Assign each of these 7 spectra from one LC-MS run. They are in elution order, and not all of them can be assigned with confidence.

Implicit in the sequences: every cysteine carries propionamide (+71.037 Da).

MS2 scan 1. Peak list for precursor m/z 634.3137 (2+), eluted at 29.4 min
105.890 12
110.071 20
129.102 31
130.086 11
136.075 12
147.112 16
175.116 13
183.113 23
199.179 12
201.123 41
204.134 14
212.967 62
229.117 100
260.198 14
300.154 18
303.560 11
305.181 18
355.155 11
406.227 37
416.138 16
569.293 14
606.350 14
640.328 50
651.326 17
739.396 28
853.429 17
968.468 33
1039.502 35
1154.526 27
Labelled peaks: 129.102 (y1-H2O) | 130.086 (y1-NH3) | 136.075 (Imm-Y) | 147.112 (y1) | 201.123 (a2) | 204.134 (y2) | 229.117 (b2) | 300.154 (b3) | 305.181 (y3) | 406.227 (y4) | 416.138 (internal-DAN(+0.98)N) | 569.293 (y5) | 640.328 (y6) | 739.396 (y7) | 968.468 (y9) | 1039.502 (y10) | 1154.526 (y11)
Rank 1: IDAN(+0.98)NVAYTTGK
ID confidence: 90%
Could also be: IDANN(+0.98)VAYTTGK, 5%
Source protein: gamma-butyrobetaine dioxygenase (BBOX1, F1N4U6)

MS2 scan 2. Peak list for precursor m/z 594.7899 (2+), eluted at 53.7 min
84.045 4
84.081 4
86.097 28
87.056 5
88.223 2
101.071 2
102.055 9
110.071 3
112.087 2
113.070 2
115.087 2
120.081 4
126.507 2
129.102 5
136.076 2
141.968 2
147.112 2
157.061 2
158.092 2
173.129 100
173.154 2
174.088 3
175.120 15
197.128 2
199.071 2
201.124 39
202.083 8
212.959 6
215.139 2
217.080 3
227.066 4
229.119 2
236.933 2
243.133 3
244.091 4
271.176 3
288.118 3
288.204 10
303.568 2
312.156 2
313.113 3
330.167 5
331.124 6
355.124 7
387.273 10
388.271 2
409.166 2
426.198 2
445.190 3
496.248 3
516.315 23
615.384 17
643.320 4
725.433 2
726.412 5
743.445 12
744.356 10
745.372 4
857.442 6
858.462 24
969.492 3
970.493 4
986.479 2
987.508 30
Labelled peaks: 84.045 (Imm-E-H2O) | 86.097 (Imm-L/I) | 87.056 (a1) | 102.055 (Imm-E) | 112.087 (Imm-R-NH3) | 120.081 (Imm-F) | 158.092 (y1-NH3) | 174.088 (a2) | 175.120 (y1) | 202.083 (b2) | 312.156 (internal-SEI-H2O) | 313.113 (b3-H2O) | 330.167 (internal-SEI) | 331.124 (b3) | 426.198 (b4-H2O) | 496.248 (y4) | 643.320 (y5) | 744.356 (y6) | 857.442 (y7) | 986.479 (y8)
Rank 1: NSEITFSFSR at M+1
ID confidence: 99%
Could also be: none found
Source protein: Protein phosphatase Mn(2+)-dependent 1K (PPM1K, Q2PC20)

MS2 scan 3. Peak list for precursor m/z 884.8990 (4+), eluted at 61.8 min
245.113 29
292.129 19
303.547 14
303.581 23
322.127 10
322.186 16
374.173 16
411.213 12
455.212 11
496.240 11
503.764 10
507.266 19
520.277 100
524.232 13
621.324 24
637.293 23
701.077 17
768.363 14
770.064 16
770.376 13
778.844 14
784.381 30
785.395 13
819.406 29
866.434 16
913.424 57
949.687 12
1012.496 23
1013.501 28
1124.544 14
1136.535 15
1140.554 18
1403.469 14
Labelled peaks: 292.129 (internal-YQ) | 322.186 (b3) | 374.173 (internal-PFE) | 507.266 (b5) | 520.277 (y4) | 621.324 (y5) | 784.381 (y6) | 819.406 (b9) | 913.424 (y7) | 1012.496 (y8) | 1013.501 (y8 isotope) | 1136.535 (b12) | 1140.554 (y9)
Rank 1: AHIANPSGASTECFVTDN(+0.98)ADGTYQVEYTPFEK at M+2
ID confidence: 55%
Could also be: AHIANPSGASTECFVTDNADGTYQVEYTPFEK at M+3, 35%
Source protein: Filamin B (FLNB, E1BKX7)

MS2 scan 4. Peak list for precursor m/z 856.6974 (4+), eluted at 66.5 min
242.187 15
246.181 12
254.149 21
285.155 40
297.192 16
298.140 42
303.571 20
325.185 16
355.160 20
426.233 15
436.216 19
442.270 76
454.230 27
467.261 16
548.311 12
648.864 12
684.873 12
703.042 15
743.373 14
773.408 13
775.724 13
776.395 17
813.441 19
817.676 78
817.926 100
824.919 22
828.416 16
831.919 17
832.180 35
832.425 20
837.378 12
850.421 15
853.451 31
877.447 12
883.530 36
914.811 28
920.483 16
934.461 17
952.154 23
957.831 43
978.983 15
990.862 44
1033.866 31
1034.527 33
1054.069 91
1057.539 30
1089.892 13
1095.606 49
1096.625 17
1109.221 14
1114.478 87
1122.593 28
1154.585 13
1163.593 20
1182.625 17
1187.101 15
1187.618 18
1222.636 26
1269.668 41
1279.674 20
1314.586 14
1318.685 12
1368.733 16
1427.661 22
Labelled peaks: 246.181 (y2) | 254.149 (b3) | 297.192 (a4) | 298.140 (internal-PAE) | 325.185 (b4) | 355.160 (internal-GPAE) | 426.233 (a5) | 436.216 (b5-H2O) | 442.270 (y8^2) | 454.230 (b5) | 548.311 (y10^2) | 684.873 (y13^2) | 703.042 (y21^3) | 743.373 (b15^2) | 813.441 (y16^2) | 817.676 (y32^4) | 817.926 (y32^4 isotope) | 828.416 (b17^2) | 883.530 (y8) | 914.811 (y27^3) | 920.483 (y18^2) | 934.461 (b19-H2O^2) | 957.831 (y28^3) | 978.983 (b20^2) | 990.862 (y29^3) | 1033.866 (y30^3) | 1034.527 (b11-NH3) | 1054.069 (y21^2) | 1057.539 (y31^3) | 1089.892 (y32^3) | 1095.606 (y10) | 1122.593 (y22^2) | 1182.625 (y11) | 1187.101 (y23^2) | 1222.636 (y24^2) | 1269.668 (y12) | 1368.733 (y13)
Rank 1: VGPAEVENALAEHPAVAE(+14.02)SAVVSSPDPVRGEVVK
ID confidence: 90%
Could also be: none found
Source protein: Acyl-coenzyme A synthetase ACSM1, mitochondrial (ACSM1, Q9BEA2)

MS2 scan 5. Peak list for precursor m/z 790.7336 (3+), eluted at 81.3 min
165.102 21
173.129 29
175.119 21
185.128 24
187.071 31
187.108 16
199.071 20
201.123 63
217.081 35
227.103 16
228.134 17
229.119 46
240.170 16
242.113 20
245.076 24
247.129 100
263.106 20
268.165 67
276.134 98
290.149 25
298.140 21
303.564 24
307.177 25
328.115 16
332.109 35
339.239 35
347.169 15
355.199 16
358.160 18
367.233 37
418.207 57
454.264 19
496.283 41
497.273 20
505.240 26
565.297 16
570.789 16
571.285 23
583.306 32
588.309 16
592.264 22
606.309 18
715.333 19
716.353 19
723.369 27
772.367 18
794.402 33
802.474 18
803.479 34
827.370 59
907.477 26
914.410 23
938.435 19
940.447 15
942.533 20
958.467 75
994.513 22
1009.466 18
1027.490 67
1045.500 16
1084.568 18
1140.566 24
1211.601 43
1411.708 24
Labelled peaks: 229.119 (y2-H2O) | 242.113 (internal-GPS) | 247.129 (y2) | 268.165 (internal-PGL) | 290.149 (b3) | 298.140 (internal-PEA) | 332.109 (internal-SED) | 347.169 (internal-AFQ) | 358.160 (y3-H2O) | 367.233 (internal-PGLV) | 418.207 (b4) | 583.306 (internal-PGLVES) | 715.333 (b7) | 772.367 (b8) | 938.435 (b10-H2O) | 940.447 (y9-H2O) | 958.467 (y9) | 1009.466 (b11-H2O) | 1027.490 (b11) | 1045.500 (y10) | 1140.566 (b12) | 1211.601 (b13) | 1411.708 (b15)
Rank 1: AAFQPEAGPSALALSPGLVESEDL at M+1
ID confidence: 90%
Could also be: none found
Source protein: Palladin (PALLD, A0A3Q1MGW5)

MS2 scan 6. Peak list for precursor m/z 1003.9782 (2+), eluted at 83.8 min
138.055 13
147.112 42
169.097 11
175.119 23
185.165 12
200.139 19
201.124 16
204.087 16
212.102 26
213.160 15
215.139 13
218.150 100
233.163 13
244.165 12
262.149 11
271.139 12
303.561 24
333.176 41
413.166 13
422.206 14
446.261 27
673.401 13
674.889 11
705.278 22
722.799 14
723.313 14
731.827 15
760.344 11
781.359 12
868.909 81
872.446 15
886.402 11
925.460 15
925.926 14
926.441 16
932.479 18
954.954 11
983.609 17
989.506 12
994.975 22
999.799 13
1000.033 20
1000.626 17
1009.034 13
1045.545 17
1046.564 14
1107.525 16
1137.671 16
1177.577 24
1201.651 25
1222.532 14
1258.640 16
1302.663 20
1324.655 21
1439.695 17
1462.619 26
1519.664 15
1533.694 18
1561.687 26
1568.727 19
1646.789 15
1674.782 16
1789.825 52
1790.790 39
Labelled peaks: 147.112 (y1) | 169.097 (internal-PA) | 185.165 (internal-VI-CO) | 200.139 (y2-H2O) | 201.124 (y2-NH3) | 212.102 (internal-NP) | 213.160 (internal-VI) | 218.150 (y2) | 271.139 (b3) | 333.176 (y3) | 422.206 (b5-NH3) | 446.261 (y4) | 705.278 (b7) | 868.909 (y16^2) | 925.926 (y17^2) | 994.975 (precursor-H2O^2) | 1302.663 (y12) | 1439.695 (y13) | 1462.619 (b14) | 1533.694 (a15) | 1561.687 (b15) | 1568.727 (y14) | 1646.789 (a16) | 1674.782 (b16) | 1789.825 (b17)
Rank 1: VGNPAEDFGTFFSAVIDAK with a sodium ion in place of a proton (+21.982 Da); the site is not settled
ID confidence: 90%
Could also be: none found

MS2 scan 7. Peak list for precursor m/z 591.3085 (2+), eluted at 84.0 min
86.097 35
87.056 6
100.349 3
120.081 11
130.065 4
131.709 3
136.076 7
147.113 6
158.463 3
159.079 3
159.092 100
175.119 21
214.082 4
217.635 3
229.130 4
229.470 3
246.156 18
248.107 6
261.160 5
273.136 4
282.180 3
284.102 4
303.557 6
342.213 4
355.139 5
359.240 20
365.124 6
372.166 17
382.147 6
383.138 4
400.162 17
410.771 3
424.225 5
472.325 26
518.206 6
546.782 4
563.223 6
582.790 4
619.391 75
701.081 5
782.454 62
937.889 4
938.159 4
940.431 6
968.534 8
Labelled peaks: 86.097 (Imm-L/I) | 87.056 (Imm-N) | 120.081 (Imm-F) | 136.076 (Imm-Y) | 159.092 (Imm-W) | 175.119 (y1) | 214.082 (b2) | 229.130 (y2-NH3) | 246.156 (y2) | 261.160 (internal-FL) | 342.213 (y3-NH3) | 359.240 (y3) | 372.166 (a3) | 382.147 (b3-H2O) | 383.138 (b3-NH3) | 400.162 (b3) | 424.225 (internal-YFL) | 472.325 (y4) | 563.223 (b4) | 582.790 (precursor-NH3^2) | 619.391 (y5) | 782.454 (y6) | 968.534 (y7)
Rank 1: (+27.99)-ANWYFLLAR
ID confidence: 85%
Could also be: none found
Source protein: Medium-chain specific acyl-CoA dehydrogenase, mitochondrial (ACADM, Q3SZB4)

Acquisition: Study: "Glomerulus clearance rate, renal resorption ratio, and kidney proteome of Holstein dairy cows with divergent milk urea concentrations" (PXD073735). Organism of origin: Bos taurus. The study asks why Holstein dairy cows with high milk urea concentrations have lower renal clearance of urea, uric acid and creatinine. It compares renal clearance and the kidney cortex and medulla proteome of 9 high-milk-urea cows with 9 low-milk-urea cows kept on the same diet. Proteolysis: trypsin. Run on Q Exactive HF.